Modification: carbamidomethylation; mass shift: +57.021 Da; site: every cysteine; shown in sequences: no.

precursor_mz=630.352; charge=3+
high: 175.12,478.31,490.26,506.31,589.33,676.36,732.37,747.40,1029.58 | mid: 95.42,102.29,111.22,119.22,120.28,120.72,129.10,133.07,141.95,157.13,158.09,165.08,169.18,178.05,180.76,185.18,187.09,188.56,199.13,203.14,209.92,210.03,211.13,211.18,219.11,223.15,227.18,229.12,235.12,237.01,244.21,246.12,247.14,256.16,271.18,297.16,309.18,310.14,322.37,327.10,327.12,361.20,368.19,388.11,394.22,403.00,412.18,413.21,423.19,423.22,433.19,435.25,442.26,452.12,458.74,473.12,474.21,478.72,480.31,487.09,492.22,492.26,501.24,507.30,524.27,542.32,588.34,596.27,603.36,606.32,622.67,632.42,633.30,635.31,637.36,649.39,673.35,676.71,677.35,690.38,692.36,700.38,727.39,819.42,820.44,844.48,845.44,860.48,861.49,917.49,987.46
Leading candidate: ALALHPSEPLIASVSLDR
Reliability: 99%
Modifications: none; Molecular formula: C84H141N23O26; Calculated mass: 1888.0418 Da; Cleavages seen: 11 of 17; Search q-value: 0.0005; Protein: Uncharacterized protein (CHLRE_17g718650v5, A0A2K3CQ53); Protein positions: 349-366; Organism: Chlamydomonas reinhardtii; Observed mass: 1888.034 Da; Stretches of unproven order: A1-A3, L4-H5, E8-P9, S15-D17
Peak identities: 175.12 [y1]; 490.26 [y4]; 589.33 [y5]; 676.36 [y6]; 747.40 [y7]; 860.48 [y8]; 256.16 [b3]; 506.31 [b5]; 603.36 [b6]; 690.38 [b7]; 458.74 [b9++]; 1029.58 [b10]; 158.09 [y1-NH3]; 157.13 [a2]; 478.31 [a5]; 524.27 [int PSEPL]

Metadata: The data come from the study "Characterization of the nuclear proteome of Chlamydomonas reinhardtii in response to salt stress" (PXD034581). In terms of species, the sample is from Chlamydomonas reinhardtii. Nuclei isolated and nuclear proteins extracted (CelLytic PN kit); DTT reduction, iodoacetamide alkylation, trypsin digestion, C18 STAGE-tip desalting; nanoLC (Acquity, BEH130 C18, 85 min gradient) with CaptiveSpray on a Q-TOF maXis 3G, LC-MS/MS. Experimental condition: strain: CC-503 cw92 mt+; material: cells; extract: nuclear proteins; medium: TAP medium; time: 24 h. For digestion, trypsin was used. The data come from maXis.